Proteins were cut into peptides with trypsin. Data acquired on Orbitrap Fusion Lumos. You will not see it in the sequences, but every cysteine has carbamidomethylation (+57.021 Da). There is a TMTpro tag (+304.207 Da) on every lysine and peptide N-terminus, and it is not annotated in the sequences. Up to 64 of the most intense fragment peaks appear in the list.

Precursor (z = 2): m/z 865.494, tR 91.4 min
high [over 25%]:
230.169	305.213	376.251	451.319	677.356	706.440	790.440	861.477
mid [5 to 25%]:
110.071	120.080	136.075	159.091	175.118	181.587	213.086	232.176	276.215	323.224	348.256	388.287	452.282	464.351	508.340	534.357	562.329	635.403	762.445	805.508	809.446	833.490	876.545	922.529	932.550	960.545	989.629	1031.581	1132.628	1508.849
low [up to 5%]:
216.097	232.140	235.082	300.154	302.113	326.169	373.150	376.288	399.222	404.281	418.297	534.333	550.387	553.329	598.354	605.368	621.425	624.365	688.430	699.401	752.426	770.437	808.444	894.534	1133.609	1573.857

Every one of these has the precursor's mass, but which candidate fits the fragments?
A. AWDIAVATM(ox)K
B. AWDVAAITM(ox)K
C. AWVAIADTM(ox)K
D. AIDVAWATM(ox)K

Option A, AWDIAVATM(ox)K. Matched b and y ion counts: 12 for A, 8 for B, 7 for C and 8 for D.

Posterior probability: 99%
What each peak is:
677.356 → b3
861.477 → b5
376.251 → b1
790.440 → b4
305.213 → tag ion
451.319 → y1
706.440 → y4-CH4SO
960.545 → b6
348.256 → a1
562.329 → b2
635.403 → y3-CH4SO
534.357 → y2-CH4SO
833.490 → precursor-CH4SO(2+)
1031.581 → b7
876.545 → y6-CH4SO
932.550 → a6
762.445 → a4
922.529 → y6-H2O
159.091 → imm W
805.508 → y5-CH4SO
989.629 → y7-CH4SO
1132.628 → b8
752.426 → y4-H2O
534.333 → a2
302.113 → int(WD)
598.354 → y2
300.154 → int(DIA)
770.437 → y4
699.401 → y3
399.222 → int(DIAV)